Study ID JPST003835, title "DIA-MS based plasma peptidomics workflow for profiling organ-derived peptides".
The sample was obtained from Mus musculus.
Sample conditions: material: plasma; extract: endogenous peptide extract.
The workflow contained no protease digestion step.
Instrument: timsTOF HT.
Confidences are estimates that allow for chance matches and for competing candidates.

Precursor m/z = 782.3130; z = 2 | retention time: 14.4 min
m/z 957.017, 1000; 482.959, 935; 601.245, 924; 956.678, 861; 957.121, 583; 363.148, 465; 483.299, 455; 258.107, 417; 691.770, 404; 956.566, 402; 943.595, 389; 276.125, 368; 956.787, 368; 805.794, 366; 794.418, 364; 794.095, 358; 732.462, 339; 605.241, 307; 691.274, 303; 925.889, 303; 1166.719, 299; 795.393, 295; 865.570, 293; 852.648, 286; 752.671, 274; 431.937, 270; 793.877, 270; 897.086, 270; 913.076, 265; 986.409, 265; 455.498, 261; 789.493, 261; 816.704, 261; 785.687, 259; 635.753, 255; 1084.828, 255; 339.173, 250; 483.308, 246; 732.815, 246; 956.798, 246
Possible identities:
1) [-17.0265]-QEEARSWDDTSEQ (confidence 0.60)
Measured neutral mass: 1562.611 Da
Assignments:
| m/z | ion |
|---|---|
| 601.25 | b10++ |
| 363.15 | y3 |
| 258.11 | y2-H2O |
| 635.75 | b11-H2O++ |